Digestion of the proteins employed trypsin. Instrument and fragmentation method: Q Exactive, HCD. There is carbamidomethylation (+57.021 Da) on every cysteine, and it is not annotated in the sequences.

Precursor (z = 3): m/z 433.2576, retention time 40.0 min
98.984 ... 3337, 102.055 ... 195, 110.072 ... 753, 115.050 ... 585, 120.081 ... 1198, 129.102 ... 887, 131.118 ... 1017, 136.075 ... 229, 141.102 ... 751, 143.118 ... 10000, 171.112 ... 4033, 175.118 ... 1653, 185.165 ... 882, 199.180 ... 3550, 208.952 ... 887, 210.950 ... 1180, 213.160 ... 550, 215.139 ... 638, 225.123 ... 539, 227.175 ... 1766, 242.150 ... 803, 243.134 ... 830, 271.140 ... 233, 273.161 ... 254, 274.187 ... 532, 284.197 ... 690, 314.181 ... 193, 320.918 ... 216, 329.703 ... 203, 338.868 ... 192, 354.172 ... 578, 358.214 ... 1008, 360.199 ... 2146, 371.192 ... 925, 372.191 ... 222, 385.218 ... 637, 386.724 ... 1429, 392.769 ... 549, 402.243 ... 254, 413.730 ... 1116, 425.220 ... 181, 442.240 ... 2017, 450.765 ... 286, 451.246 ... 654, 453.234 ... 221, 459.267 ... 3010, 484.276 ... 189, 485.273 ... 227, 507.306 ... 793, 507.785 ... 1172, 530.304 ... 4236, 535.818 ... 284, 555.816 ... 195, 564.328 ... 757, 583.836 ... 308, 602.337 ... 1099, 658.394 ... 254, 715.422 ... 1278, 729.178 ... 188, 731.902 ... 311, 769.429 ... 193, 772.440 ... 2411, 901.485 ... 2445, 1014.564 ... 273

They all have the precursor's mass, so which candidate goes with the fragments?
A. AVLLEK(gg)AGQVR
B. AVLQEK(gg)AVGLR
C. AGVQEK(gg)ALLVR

A
A count of matched b and y ions gives 14 for A, 6 for B and 3 for C.

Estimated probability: 99%
Assigned peaks:
m/z 175.118: y1
m/z 274.187: y2
m/z 402.243: y3
m/z 459.267: y4
m/z 530.304: y5
m/z 772.440: y6
m/z 386.724: y6++
m/z 901.485: y7
m/z 451.246: y7++
m/z 1014.564: y8
m/z 507.785: y8++
m/z 564.328: y9++
m/z 171.112: b2
m/z 284.197: b3
m/z 385.218: y3-NH3
m/z 442.240: y4-NH3
m/z 555.816: y9-NH3++
m/z 143.118: a2
m/z 185.165: int. VL-CO
m/z 199.180: int. LL-CO
m/z 213.160: int. VL
m/z 215.139: int. LE-CO
m/z 225.123: int. LE-H2O
m/z 227.175: int. LL
m/z 243.134: int. LE
m/z 314.181: int. K(gg)A
m/z 485.273: int. LEK(gg)
m/z 102.055: immonium E